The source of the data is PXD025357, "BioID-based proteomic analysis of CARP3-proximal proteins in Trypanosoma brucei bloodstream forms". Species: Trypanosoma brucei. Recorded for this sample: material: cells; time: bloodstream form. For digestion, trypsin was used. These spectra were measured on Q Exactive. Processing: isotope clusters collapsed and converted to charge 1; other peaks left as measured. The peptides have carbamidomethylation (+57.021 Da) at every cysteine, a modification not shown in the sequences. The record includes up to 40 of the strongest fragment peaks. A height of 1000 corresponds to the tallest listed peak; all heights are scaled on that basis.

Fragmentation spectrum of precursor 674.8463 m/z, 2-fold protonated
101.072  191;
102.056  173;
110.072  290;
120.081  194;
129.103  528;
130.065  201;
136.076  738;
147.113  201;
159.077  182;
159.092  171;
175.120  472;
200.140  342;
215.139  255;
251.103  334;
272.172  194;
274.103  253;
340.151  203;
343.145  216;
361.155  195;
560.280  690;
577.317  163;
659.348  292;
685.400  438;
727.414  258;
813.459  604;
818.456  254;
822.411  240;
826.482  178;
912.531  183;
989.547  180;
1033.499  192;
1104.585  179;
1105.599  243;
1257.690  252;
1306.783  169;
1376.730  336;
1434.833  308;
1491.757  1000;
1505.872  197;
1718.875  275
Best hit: DYGTVQSAAALPR
Match probability: 90%
Molecular formula: C58H93N17O20; Monoisotopic mass: 1347.6783 Da; Bonds covered: 5 of 12; Protein's organism: Trypanosoma brucei; Neutral mass: 1347.678 Da; Residues whose order the peaks leave open: D1-T4, S7-L11
Fragment matches: 101.072 = imm(Q), 136.076 = imm(Y), 175.120 = y1, 251.103 = a2, 272.172 = y2, 685.400 = y7, 813.459 = y8, 912.531 = y9